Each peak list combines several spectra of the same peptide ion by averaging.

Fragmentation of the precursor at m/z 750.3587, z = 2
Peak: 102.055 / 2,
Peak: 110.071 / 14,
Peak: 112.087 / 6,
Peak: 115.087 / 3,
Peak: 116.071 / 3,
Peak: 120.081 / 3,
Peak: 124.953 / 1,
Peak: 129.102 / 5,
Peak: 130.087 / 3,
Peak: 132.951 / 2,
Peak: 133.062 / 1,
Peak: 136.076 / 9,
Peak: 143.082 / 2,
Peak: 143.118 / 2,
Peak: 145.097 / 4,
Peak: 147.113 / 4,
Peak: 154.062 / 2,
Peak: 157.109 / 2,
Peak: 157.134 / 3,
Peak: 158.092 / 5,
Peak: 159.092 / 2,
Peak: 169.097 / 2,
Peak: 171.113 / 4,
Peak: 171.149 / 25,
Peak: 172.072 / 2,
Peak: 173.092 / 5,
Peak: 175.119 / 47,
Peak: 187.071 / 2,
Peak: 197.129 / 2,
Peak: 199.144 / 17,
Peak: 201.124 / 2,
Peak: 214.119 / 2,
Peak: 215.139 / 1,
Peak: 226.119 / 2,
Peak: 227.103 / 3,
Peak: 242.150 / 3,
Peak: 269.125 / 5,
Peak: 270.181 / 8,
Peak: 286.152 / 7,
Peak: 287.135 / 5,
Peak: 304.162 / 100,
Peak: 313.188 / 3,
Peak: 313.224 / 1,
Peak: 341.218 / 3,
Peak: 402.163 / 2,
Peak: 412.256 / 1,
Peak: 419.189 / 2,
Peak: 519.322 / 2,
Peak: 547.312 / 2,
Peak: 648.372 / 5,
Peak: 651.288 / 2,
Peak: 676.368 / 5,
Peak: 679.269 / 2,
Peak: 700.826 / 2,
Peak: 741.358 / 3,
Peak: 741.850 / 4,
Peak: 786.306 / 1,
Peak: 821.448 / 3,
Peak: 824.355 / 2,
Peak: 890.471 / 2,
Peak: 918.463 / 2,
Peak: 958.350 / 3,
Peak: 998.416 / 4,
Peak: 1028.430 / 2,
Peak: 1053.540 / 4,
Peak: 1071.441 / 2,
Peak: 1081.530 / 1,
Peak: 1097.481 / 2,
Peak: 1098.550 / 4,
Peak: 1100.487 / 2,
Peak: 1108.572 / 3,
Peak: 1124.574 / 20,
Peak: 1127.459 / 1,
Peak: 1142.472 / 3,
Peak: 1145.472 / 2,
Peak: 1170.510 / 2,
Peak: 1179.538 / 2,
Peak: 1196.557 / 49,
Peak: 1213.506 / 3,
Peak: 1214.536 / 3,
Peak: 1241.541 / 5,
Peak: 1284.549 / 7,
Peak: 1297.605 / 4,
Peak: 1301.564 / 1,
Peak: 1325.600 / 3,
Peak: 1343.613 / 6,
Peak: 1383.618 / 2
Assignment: VVAAAIEQNYDER with a sodium ion in place of a proton (+21.982 Da); the site is not settled (confident)
Protein match: Proline--tRNA ligase (proS, P16659)
Matched peaks:
304.162	y2+
1196.557	b11+
175.119	y1+
171.149	a2+
199.144	b2+
136.076	imm Y
270.181	b3+
1284.549	y11-NH3+
286.152	y2-H2O+
112.087	imm R-NH3
158.092	y1-NH3+
287.135	y2-NH3+
676.368	b7+
648.372	a7+
1053.540	a10+
741.850	prec-NH3++
1297.605	a12+
171.113	internal-VA
1142.472	y9-NH3+
1325.600	b12+
115.087	internal-AA-CO
1213.506	y10-NH3+
313.188	internal-VAAA
242.150	internal-VAA
341.218	b4+
741.358	prec-H2O++
958.350	y7-NH3+
890.471	a9+
700.826	y12++
679.269	y5-NH3+
143.082	internal-AA
1071.441	y8-NH3+
918.463	b9+
651.288	y11++
824.355	y6+
214.119	internal-AAA
102.055	imm E
157.109	y1-H2O+
143.118	internal-VA-CO
1383.618	y12-NH3+
402.163	y3-NH3+
1179.538	b11-NH3+
419.189	y3+
412.256	b5+
1301.564	y11+
313.224	a4+
1081.530	b10+

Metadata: organism=Escherichia coli. The peptide ions were fragmented by HCD.